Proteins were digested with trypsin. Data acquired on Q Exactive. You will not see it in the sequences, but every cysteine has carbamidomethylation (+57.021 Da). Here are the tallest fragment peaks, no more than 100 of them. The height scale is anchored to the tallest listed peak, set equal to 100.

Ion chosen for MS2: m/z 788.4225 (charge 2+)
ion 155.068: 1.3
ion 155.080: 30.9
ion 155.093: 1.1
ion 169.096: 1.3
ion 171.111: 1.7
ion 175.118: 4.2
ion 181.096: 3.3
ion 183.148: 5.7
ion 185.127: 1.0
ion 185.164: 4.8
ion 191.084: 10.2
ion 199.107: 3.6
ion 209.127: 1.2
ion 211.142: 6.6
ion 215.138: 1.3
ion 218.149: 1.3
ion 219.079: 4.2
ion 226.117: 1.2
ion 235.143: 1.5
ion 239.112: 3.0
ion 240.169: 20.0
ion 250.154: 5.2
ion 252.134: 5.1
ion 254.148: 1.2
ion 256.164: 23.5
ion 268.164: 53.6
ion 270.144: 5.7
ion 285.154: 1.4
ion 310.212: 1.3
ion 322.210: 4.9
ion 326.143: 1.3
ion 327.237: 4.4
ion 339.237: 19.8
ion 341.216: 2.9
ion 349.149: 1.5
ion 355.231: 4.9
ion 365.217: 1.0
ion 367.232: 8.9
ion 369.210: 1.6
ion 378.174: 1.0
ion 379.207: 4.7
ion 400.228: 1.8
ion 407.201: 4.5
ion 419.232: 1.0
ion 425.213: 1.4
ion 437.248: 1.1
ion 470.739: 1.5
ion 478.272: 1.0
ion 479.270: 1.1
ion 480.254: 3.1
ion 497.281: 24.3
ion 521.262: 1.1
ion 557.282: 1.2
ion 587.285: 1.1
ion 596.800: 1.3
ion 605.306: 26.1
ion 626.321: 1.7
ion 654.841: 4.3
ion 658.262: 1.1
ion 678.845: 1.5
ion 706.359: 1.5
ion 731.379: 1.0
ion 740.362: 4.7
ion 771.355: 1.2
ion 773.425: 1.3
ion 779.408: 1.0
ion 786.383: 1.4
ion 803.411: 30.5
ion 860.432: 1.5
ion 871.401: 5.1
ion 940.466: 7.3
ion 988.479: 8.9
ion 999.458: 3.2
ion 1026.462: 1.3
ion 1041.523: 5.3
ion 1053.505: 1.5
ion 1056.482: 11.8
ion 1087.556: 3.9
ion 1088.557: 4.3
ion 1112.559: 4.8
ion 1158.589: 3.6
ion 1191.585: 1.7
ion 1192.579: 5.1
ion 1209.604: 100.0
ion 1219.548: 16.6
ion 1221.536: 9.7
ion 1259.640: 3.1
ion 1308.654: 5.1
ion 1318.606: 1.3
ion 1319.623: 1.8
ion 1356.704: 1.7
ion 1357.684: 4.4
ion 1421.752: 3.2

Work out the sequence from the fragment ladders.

Precursor m/z = 788.4225, charge = 2+, neutral mass = 1574.830 Da.

Take water plus a proton (19.018) as the start and read the y series from the C-terminus:
y1 175.118: +156.100 = R
y3 379.207: +204.089 = a gap that could be F + G
y4 478.272: +99.065 = V
y6 706.359: +228.087 = a gap that could be M + P, or N + N
y7 803.411: +97.052 = P
y8 940.466: +137.055 = H
y9 1041.523: +101.057 = T
y10 1112.559: +71.036 = A
y11 1209.604: +97.045 = P
y13 1421.752: +212.148 = a gap that could be L/I + V
From: last y ion; to: whole peptide (MH+); difference: 154.09 = a gap that could be G + P

Take a proton (1.007) as the start and read the b series from the N-terminus:
b2 155.080: +154.073 = a gap that could be G + P
b3 268.164: +113.084 = L/I
b4 367.232: +99.068 = V
b ion 773.425: +406.193 = residues left unassigned

From these steps alone: [154.073]LVPATHP[228.087]V[204.089]R. Leu and Ile weigh the same, so both are written L.

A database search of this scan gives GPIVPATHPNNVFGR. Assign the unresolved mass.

154.073 = GP (calculated 154.074)
228.087 = NN (calculated 228.086)
204.089 = FG (calculated 204.090)
The peptide's calculated mass is 1574.832 Da.

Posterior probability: 0.99
What each peak is: b2 (155.08), internal PA (169.10), y1 (175.12), internal PI-CO (183.15), internal PI (211.14), internal TH (239.11), a3 (240.17), b3-H2O (250.15), internal PAT-H2O (252.13), b3 (268.16), internal PAT (270.14), internal PIV (310.21), internal PNN (326.14), a4 (339.24), b4 (367.23), internal VPAT (369.21), y3 (379.21), internal PATH (407.20), internal PNNV (425.21), y8++ (470.74), y4 (478.27), y9++ (521.26), y11++ (605.31), y12++ (654.84), y6 (706.36), b8 (773.43), precursor-H2O++ (779.41), y7-NH3 (786.38), y7 (803.41), y8 (940.47), y9 (1041.52), y10 (1112.56), y11-H2O (1191.59), y11-NH3 (1192.58), y11 (1209.60), y13 (1421.75)